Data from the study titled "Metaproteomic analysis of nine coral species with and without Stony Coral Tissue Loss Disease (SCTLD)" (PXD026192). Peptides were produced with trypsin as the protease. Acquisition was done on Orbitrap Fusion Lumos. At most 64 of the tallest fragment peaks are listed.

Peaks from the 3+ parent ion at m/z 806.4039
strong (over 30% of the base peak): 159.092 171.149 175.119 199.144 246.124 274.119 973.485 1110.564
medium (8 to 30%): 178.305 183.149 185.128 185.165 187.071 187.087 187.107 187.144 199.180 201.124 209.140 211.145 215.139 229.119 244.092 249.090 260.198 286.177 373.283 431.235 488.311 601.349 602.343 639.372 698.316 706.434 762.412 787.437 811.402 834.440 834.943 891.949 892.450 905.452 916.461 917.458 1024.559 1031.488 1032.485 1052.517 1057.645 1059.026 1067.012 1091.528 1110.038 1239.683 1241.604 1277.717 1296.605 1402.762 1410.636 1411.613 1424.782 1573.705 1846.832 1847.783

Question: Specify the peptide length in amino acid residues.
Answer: Peptide length = 20 residues.

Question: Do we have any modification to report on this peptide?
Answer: No modification to report.

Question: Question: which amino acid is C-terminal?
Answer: Lysine, i.e. K.

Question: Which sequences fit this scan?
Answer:
1. VVSWYDNEFGYSNRVIDLLK | 90%

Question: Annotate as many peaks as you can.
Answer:
- 159.092: imm. W
- 171.149: a(2)
- 187.144: y(3)++
- 199.144: b(2)
- 260.198: y(2)
- 286.177: b(3)
- 373.283: y(3)
- 488.311: y(4)
- 602.343: y(10)-NH3++
- 639.372: y(11)++
- 834.440: y(14)++
- 834.943: y(14)++ isotope
- 891.949: y(15)++
- 892.450: y(15)++ isotope
- 973.485: y(16)++
- 1057.645: y(9)
- 1110.038: y(18)++
- 1277.717: y(11)
- 1424.782: y(12)

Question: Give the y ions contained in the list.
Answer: y2, y3, y4, y9, y11, y12, y14, y15, y16 and y18.